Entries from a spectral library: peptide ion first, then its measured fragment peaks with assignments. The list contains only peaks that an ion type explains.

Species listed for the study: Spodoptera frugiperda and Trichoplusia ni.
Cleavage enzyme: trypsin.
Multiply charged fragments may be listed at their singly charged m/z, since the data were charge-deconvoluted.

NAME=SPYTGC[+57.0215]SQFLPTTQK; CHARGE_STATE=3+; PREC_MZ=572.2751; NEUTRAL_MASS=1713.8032
m/z | Int. | Ion
120.081 | 290 | F immonium
129.102 | 41 | y1-H2O
147.113 | 48 | y1
159.077 | 32 | internal TG
185.092 | 35 | b2
258.145 | 30 | y2-NH3
287.664 | 151 | y5++
376.220 | 84 | y3
428.212 | 32 | internal PTTQ
477.268 | 92 | y4
506.226 | 31 | b5
574.320 | 999 | y5
666.258 | 105 | b6
687.405 | 134 | y6
834.472 | 43 | y7
863.342 | 118 | b8-H2O
881.346 | 296 | b8
1010.398 | 36 | b9-H2O
1028.425 | 139 | b9
END
Match probability: 99%

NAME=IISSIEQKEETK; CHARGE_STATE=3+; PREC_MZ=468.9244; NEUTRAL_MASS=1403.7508
m/z | Int. | Ion
129.102 | 286 | y1-H2O
147.113 | 170 | y1
173.128 | 118 | internal IS-CO
199.180 | 768 | a2
201.123 | 107 | internal IS
248.162 | 173 | y2
502.768 | 99 | y8++
546.285 | 100 | y9++
762.402 | 335 | y6
873.439 | 115 | y7-H2O
891.446 | 883 | y7
1178.594 | 999 | y10
END
Match probability: 99%

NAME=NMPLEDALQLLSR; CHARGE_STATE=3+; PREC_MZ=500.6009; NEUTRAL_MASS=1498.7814
m/z | Int. | Ion
175.120 | 115 | y1
183.150 | 391 | internal PL-CO
211.144 | 205 | internal PL
218.096 | 409 | a2
242.151 | 55 | internal LQ
245.125 | 65 | y2-NH3
246.093 | 102 | b2
262.149 | 108 | y2
299.690 | 97 | y5-H2O++
340.189 | 253 | internal PLE
357.231 | 63 | y3-H2O
375.235 | 515 | y3
455.213 | 391 | internal PLED
488.321 | 999 | y4
526.252 | 211 | internal PLEDA
599.355 | 207 | y5-NH3
616.379 | 860 | y5
639.332 | 69 | internal PLEDAL
729.456 | 119 | y6
771.336 | 179 | b7
915.530 | 201 | y8
1044.570 | 384 | y9
END
Match probability: 99%

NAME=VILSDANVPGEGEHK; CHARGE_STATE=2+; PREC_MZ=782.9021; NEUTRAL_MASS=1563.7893
m/z | Int. | Ion
185.165 | 266 | a2
201.123 | 13 | internal LS
213.160 | 313 | b2
266.161 | 32 | y2-H2O
284.171 | 52 | y2
298.141 | 21 | internal LSD-H2O
316.152 | 29 | internal LSD
326.244 | 38 | b3
387.190 | 28 | internal LSDA
388.147 | 33 | internal SDAN
470.185 | 39 | internal PGEGE
470.241 | 45 | y4
607.249 | 92 | internal PGEGEH
656.300 | 50 | y6
713.386 | 29 | b7
735.340 | 101 | y7-H2O
753.353 | 999 | y7
812.455 | 41 | b8
852.422 | 113 | y8
949.446 | 13 | y9-NH3
966.464 | 137 | y9
1037.500 | 132 | y10
1135.510 | 12 | y11-NH3
1152.529 | 78 | y11
1221.539 | 54 | y12-H2O
1239.562 | 333 | y12
1334.625 | 38 | y13-H2O
1352.647 | 288 | y13
1564.794 | 18 | parent
END
Match probability: 99%